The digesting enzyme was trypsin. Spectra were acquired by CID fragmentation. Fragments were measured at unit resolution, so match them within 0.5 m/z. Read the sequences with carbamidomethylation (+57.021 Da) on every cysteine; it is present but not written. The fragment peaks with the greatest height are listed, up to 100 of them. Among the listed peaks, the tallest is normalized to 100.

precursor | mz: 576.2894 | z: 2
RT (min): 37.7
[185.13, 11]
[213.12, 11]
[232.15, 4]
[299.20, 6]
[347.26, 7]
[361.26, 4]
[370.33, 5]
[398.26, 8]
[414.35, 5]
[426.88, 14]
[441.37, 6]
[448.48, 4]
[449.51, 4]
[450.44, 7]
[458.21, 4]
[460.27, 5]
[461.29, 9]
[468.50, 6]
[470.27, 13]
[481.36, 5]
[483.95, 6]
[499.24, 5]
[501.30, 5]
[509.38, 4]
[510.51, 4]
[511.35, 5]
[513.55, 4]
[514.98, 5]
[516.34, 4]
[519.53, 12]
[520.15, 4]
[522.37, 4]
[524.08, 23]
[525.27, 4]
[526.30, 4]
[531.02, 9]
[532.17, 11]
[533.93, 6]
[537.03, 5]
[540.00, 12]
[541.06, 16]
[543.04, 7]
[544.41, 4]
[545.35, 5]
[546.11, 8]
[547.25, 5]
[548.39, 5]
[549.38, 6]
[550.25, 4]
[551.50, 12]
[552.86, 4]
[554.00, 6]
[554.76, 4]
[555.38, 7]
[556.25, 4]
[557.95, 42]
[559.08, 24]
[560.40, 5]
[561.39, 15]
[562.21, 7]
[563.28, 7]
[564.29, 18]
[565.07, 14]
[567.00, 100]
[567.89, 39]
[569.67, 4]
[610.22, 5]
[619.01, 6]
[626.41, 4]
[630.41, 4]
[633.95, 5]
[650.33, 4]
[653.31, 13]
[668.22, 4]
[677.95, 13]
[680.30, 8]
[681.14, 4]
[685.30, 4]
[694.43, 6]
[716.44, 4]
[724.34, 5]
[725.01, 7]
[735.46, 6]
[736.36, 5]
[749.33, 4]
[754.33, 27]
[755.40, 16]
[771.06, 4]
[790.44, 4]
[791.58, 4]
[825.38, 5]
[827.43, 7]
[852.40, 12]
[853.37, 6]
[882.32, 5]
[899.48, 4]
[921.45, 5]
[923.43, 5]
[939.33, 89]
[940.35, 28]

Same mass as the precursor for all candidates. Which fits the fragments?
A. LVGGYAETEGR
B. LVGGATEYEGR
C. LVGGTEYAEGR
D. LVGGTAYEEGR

Answer: B
The b and y ions that match come to 11 for A, 15 for B, 11 for C and 13 for D.

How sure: 0.99
Peak identities: 567.00 = precursor-H2O(2+); 939.33 = y9; 940.35 = y9+i; 754.33 = y6; 524.08 = y4; 755.40 = y6+i; 470.27 = y9(2+); 653.31 = y5; 185.13 = a2; 213.12 = b2; 398.26 = b5; 299.20 = a4; 882.32 = y8; 499.24 = b6; 825.38 = y7; 232.15 = y2; 525.27 = y4+i; 361.26 = y3